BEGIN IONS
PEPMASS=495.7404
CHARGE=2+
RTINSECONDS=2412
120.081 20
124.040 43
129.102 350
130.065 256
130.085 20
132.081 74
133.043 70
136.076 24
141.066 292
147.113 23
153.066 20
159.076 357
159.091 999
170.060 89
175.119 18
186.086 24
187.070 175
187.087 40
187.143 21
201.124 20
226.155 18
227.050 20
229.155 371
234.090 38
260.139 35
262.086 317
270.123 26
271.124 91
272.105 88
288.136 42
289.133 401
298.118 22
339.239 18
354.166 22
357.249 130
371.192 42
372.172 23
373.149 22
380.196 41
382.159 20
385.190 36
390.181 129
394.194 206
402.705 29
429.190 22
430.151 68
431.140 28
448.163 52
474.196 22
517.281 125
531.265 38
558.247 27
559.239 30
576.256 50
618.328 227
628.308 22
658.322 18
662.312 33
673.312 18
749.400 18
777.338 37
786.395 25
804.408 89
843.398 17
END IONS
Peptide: GEWTC(cam)KPI (very high)
Modifications: carbamidomethylation on C5 | Elemental formula: C44H67N11O13S | Precursor error: +2.2 ppm | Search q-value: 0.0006 | Source protein: Fibronectin (FN1, P02751) | Residues: 175-182 | Neutral mass: 989.466 Da | Order taken from the database: G1-E2, P7-I8
Ion assignments: 133.043 C(cam) immonium, 159.076 a(2), 159.091 W immonium, 187.070 b(2), 226.155 int(KP), 229.155 y(2), 234.090 int(TC(cam)-CO), 260.139 int(WT-CO), 262.086 int(TC(cam)), 270.123 int(WT-H2O), 288.136 int(WT), 289.133 int(C(cam)K), 339.239 y(3)-H2O, 357.249 y(3), 372.172 int(TC(cam)K-H2O), 373.149 b(3), 390.181 int(TC(cam)K), 394.194 y(6)-NH3^2, 402.705 y(6)^2, 430.151 int(WTC(cam)-H2O), 448.163 int(WTC(cam)), 474.196 b(4), 517.281 y(4), 576.256 int(WTC(cam)K), 618.328 y(5), 786.395 y(6)-H2O, 804.408 y(6)

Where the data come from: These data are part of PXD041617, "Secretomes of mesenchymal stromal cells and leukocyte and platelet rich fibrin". Sample source (organism): Homo sapiens. Proteolytic enzyme: trypsin. Data were collected with HCD fragmentation on LTQ Orbitrap Elite.